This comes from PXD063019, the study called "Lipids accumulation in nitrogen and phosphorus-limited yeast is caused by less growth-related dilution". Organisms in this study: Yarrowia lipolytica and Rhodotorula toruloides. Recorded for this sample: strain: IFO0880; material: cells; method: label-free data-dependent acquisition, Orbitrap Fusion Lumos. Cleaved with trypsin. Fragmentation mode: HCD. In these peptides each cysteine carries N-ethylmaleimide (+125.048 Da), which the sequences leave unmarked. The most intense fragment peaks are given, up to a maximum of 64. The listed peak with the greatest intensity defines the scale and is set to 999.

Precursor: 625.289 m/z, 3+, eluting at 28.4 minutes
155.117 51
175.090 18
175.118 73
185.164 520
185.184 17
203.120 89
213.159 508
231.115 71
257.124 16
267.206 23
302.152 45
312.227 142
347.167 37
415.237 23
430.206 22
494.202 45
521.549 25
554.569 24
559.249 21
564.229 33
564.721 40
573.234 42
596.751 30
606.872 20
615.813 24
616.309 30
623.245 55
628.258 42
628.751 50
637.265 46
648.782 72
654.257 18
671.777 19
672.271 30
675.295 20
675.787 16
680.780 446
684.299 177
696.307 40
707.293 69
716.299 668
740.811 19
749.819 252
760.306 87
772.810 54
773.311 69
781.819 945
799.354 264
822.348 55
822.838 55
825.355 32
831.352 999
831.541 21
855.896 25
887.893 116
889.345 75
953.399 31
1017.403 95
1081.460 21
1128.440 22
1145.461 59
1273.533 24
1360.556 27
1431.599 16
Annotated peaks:
175.12 → y1
347.17 → y3
494.20 → y4
623.25 → y5
760.31 → y6
889.35 → y7
1017.40 → y8
1145.46 → y9
573.23 → y9++
637.27 → y10++
1360.56 → y11
680.78 → y11++
1431.60 → y12
716.30 → y12++
781.82 → y13++
521.55 → y13+++
831.35 → y14++
554.57 → y14+++
887.89 → y15++
213.16 → b2
312.23 → b3
430.21 → y4-CH4SO
559.25 → y5-CH4SO
696.31 → y6-CH4SO
953.40 → y8-CH4SO
1081.46 → y9-CH4SO
1128.44 → y9-NH3
564.23 → y9-H2O++
564.72 → y9-NH3++
628.26 → y10-H2O++
628.75 → y10-NH3++
648.78 → y11-CH4SO++
671.78 → y11-H2O++
672.27 → y11-NH3++
684.30 → y12-CH4SO++
707.29 → y12-H2O++
749.82 → y13-CH4SO++
772.81 → y13-H2O++
773.31 → y13-NH3++
799.35 → y14-CH4SO++
822.35 → y14-H2O++
822.84 → y14-NH3++
855.90 → y15-CH4SO++
185.16 → a2
203.12 → int VM-CO
231.12 → int VM
257.12 → int QQ
302.15 → int VMA
415.24 → int LVMA
Best hit: VLVMASQQQEHEM(+15.99)GDR
Reliability: 99%
Mods: oxidation on M13 | Theoretical neutral mass: 1872.8458 Da | Backbone bonds with an ion: 14 of 15 | Measured neutral mass: 1872.845 Da